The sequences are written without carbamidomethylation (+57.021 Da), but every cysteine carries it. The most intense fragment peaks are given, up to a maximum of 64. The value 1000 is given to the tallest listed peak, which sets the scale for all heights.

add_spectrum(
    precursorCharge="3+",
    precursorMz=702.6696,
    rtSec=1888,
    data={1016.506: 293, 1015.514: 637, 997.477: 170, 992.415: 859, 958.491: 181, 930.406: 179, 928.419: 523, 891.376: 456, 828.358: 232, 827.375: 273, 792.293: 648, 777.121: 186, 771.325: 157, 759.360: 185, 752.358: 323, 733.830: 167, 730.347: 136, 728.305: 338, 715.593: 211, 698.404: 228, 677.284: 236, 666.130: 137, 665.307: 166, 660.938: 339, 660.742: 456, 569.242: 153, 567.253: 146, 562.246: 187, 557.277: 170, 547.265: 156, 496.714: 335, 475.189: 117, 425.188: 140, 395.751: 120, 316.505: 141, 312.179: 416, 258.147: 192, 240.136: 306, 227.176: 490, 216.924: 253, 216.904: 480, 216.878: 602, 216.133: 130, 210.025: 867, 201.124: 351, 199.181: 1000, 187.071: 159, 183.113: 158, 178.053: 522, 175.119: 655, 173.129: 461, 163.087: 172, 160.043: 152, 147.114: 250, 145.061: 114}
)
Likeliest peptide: IIEKDVMEGVTVDDHM[+15.9949]MK
Match confidence: tentative, 50%
Other possibilities: IIEKDVMEGVTVDDHMM[+15.9949]K (tentative, 50%)
The site of the modification is ambiguous.
Protein match: DBIRD complex subunit ZNF326 (ZNF326, Q5BKZ1)
Protein positions: 384-401
Measured neutral mass: 2104.987 Da
Peak labels (top candidate): a2+ at 199.181, y8+ at 992.415, y6+ at 792.293, b9+ at 1015.514, y8-CH4SO+ at 928.419, b2+ at 227.176, y7+ at 891.376, y6-CH4SO+ at 728.305, y8++ at 496.714, internal-GVT-H2O at 240.136, y7-CH4SO+ at 827.375, y1+ at 147.114, y5+ at 677.284, b6+ at 698.404, internal-GVT at 258.147, y4+ at 562.246, b8+ at 958.491, y3+ at 425.188, internal-DVME at 475.189

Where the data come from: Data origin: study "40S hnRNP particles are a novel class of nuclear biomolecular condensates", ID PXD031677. Sampled organism(s): Homo sapiens. The enzyme used for digestion was trypsin.